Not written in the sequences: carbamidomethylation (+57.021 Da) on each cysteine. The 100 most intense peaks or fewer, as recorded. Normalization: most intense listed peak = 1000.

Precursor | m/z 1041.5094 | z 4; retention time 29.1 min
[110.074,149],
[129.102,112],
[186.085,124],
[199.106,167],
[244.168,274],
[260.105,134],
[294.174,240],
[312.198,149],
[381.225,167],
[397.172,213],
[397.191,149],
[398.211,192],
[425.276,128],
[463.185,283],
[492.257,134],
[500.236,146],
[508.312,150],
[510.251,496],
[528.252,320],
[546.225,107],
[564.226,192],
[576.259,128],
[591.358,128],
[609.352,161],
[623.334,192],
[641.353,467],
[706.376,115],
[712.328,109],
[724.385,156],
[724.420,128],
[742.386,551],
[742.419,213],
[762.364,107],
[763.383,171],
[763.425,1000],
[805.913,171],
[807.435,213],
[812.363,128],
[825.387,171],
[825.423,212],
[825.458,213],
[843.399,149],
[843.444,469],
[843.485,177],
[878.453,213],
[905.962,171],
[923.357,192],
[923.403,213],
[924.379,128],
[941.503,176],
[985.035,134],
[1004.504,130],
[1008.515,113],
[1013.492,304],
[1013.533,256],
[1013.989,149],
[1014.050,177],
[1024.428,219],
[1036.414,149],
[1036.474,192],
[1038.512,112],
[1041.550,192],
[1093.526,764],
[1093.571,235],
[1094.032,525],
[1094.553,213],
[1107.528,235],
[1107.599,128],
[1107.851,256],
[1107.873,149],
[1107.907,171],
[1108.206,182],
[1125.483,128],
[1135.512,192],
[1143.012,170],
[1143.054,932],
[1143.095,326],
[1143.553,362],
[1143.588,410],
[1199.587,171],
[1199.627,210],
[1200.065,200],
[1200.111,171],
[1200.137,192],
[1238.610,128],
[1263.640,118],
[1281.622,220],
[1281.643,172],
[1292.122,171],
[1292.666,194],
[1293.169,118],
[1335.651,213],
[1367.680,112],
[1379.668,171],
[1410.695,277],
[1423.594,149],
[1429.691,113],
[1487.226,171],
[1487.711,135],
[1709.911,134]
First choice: TDPTILTTPSYDTSSGQIVCGSATVSLESSTKDPVWHPK - confident
Chemical formula: C180H284N46O65S
Mass error: +0.8 ppm
Matched intensity: 52%
From protein: Uncharacterized protein (T265_13185, A0A075AHR8)
Taxon: Opisthorchis viverrini
Observed mass: 4162.008 Da
Assignments:
* 110.074 = immonium H
* 129.102 = y1-H2O
* 186.085 = int. GQ
* 199.106 = int. PT
* 244.168 = y2
* 260.105 = int. VC
* 381.225 = y3
* 397.172 = b4-H2O
* 425.276 = int. PTIL
* 463.185 = int. PSYD
* 510.251 = b5-H2O
* 564.226 = int. PSYDT
* 623.334 = b6-H2O
* 641.353 = b6
* 724.385 = b7-H2O
* 742.386 = b7
* 762.364 = y21+++
* 763.425 = y6
* 805.913 = y14++
* 825.423 = b8-H2O
* 843.444 = b8
* 878.453 = y7
* 905.962 = y16++
* 941.503 = y17++
* 1004.504 = y19-H2O++
* 1013.533 = y19++
* 1093.526 = y20++
* 1094.032 = y20++ isotope
* 1107.528 = y31+++
* 1107.599 = y9
* 1143.054 = y21++
* 1143.553 = y21++ isotope
* 1199.587 = y22++
* 1263.640 = y23++
* 1281.643 = y11
* 1292.122 = y24++
* 1335.651 = y25++
* 1410.695 = y12
* 1429.691 = y27++
* 1487.226 = y28++
* 1709.911 = y15

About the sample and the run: The sample analysed here came from Opisthorchis viverrini. Sample details: material: extracellular vesicles pelleting at 15,000 g (microvesicles); extract: EV cargo (luminal) proteins. Protein cleavage by trypsin. Run on TripleTOF 6600.